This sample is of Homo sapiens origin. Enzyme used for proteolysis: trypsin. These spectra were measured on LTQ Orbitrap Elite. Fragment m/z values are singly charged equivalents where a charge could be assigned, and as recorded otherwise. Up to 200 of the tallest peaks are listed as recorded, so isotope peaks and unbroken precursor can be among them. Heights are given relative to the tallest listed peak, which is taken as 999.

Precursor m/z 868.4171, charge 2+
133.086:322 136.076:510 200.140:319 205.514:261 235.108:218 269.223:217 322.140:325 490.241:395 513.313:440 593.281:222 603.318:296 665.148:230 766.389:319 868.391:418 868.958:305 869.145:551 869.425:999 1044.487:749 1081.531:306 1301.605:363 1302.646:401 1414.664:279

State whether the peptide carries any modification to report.
No.

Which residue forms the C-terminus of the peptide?
Arginine (R).

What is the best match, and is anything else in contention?
YASLGSLYDYINSNR
Probability: 0.99
Next best: none found

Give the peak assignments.
490.24 y4, 603.32 y5, 766.39 y6, 1044.49 y8, 1301.61 y11, 235.11 b2, 322.14 b3, 136.08 Imm-Y